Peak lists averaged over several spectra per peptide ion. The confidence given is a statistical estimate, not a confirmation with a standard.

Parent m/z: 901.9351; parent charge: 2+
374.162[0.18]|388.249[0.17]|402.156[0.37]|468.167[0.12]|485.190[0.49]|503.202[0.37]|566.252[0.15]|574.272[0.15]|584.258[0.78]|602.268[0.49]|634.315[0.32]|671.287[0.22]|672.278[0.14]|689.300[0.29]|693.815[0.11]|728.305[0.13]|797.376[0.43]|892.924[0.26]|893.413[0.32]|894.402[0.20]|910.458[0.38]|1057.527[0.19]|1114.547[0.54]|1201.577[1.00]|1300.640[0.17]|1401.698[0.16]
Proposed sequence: NSAETVSGFLYDMLQK
Est. probability: 99%
Alternative assignments: none found
Molecular formula: C79H123N19O27S | Bonds covered: 9 of 15
Peak annotations:
374.162[0.18] <a4>|388.249[0.17] <y3>|402.156[0.37] <b4>|468.167[0.12] <unassigned>|485.190[0.49] <b5-H2O>|503.202[0.37] <b5>|566.252[0.15] <unassigned>|574.272[0.15] <a6>|584.258[0.78] <b6-H2O>|602.268[0.49] <b6>|634.315[0.32] <y5>|671.287[0.22] <b7-H2O>|672.278[0.14] <b7-NH3>|689.300[0.29] <b7>|693.815[0.11] <unassigned>|728.305[0.13] <b8-H2O>|797.376[0.43] <y6>|892.924[0.26] <parent-H2O²⁺>|893.413[0.32] <parent-H2O²⁺+i>|894.402[0.20] <unassigned>|910.458[0.38] <y7>|1057.527[0.19] <y8>|1114.547[0.54] <y9>|1201.577[1.00] <y10>|1300.640[0.17] <y11>|1401.698[0.16] <y12>

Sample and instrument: Source organism: Zea mays. MS2 fragmentation method: CID.